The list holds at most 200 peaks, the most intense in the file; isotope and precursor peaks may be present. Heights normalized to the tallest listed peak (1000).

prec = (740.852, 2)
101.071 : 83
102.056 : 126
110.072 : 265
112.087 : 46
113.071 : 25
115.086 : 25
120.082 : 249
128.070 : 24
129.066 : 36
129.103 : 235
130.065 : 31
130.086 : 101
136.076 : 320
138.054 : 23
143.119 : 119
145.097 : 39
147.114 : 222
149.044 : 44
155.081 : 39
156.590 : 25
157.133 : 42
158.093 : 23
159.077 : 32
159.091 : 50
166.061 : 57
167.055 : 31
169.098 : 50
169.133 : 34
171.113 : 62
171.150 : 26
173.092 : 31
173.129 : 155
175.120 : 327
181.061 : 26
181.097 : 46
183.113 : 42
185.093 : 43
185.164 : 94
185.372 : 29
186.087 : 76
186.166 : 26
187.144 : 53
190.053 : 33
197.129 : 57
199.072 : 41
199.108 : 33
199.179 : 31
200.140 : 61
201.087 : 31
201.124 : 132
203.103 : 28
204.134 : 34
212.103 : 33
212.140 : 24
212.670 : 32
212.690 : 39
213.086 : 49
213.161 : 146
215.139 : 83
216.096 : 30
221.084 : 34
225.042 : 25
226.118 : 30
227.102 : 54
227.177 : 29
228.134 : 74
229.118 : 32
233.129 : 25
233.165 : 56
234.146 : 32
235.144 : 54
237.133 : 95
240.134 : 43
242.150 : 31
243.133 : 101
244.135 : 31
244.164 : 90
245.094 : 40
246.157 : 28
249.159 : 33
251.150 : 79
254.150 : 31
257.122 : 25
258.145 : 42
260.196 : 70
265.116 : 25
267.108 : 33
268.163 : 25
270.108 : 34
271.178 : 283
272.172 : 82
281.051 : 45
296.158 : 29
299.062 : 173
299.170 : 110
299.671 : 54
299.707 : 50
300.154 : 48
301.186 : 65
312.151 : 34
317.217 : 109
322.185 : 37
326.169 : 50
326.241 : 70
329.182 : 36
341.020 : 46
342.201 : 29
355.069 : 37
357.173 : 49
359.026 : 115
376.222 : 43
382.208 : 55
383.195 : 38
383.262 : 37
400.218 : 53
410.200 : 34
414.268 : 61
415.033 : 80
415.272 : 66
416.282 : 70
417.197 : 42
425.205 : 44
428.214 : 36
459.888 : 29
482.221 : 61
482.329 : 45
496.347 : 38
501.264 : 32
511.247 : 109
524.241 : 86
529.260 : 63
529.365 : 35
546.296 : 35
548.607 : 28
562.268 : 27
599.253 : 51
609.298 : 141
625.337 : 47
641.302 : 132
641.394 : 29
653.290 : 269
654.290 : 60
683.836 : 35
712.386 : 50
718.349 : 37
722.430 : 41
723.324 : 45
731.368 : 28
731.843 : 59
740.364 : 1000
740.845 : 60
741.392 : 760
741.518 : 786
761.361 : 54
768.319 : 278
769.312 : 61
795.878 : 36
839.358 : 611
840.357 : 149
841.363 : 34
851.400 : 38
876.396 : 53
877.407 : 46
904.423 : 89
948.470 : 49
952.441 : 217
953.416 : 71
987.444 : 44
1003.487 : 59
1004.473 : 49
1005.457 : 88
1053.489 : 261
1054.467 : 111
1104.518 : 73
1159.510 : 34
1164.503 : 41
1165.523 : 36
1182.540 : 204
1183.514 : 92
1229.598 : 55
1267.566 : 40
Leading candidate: AGGIETIAN[+0.9840]EFSDR (prob. 0.99)
Chemical formula: C62H97N17O25 | Share of listed intensity explained: 28% | Bond coverage: 11 of 13 | From protein: Heat shock protein 105 kDa (HSPH1, Q92598) | Protein's organism: Homo sapiens | Observed mass: 1479.689 Da
Marked peaks:
ion	m/z
y1	175.120
y4	524.241
y5	653.290
y6	768.319
y7	839.358
y8	952.441
y9	1053.489
y10	1182.540
b2	129.066
b3	186.087
b4	299.170
b5	428.214
b6	529.260
b11	1104.518
y10-H2O	1164.503
y10-NH3	1165.523
b5-H2O	410.200
b6-H2O	511.247
a2	101.071
a3	158.093
a4	271.178
a5	400.218
precursor-H2O++	731.843
internal GGI	228.134
internal GIE	300.154
immonium E	102.056
immonium R-NH3	112.087
immonium F	120.082
y5 M+1	654.290
y7 M+1	840.357
y7 M+2	841.363

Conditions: Sample source (organism): Homo sapiens. Recorded for this sample: strain: U-2 OS; material: cells. The protease here was trypsin. Which instrument and fragmentation? Q Exactive HF and HCD.